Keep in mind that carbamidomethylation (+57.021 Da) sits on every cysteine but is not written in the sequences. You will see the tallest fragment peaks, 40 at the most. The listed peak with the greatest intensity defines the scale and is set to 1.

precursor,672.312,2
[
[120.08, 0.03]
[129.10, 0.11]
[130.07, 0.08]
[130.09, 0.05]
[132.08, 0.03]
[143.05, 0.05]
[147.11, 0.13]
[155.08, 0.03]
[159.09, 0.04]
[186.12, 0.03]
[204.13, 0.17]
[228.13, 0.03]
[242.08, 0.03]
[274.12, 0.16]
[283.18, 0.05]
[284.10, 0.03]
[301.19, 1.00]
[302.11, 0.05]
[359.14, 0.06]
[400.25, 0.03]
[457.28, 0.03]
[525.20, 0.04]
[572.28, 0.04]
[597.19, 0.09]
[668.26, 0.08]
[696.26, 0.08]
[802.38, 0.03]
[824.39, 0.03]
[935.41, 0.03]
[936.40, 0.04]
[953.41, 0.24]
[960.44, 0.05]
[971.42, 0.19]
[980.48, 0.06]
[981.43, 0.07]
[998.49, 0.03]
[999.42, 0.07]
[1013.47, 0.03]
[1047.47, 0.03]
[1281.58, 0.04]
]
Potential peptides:
- DWGVDVFTVPGK + an aluminium ion in place of three protons (+23.958 Da) (site open), probability 0.90
From protein: Bifunctional ligase/repressor BirA (birA, P06709); Position in protein: 45-56; Species: Escherichia coli
Peak annotations:
m/z 120.08: F immonium
m/z 129.10: y1-H2O
m/z 130.09: y1-NH3
m/z 147.11: y1
m/z 155.08: int PG
m/z 159.09: W immonium
m/z 186.12: y2-H2O
m/z 204.13: y2
m/z 274.12: a2
m/z 283.18: y3-H2O
m/z 284.10: b2-H2O
m/z 301.19: y3
m/z 302.11: b2
m/z 359.14: b3
m/z 400.25: y4
m/z 597.19: b5
m/z 668.26: a6
m/z 696.26: b6

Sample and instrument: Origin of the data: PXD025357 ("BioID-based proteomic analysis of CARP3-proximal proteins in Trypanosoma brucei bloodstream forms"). The sample originates from Trypanosoma brucei. Recorded for this sample: material: cells; time: bloodstream form. The protease used was trypsin. What were the spectra measured on? Q Exactive. Peaks come from MaxQuant's processed lists, in which most multiply charged fragments are given as 1+.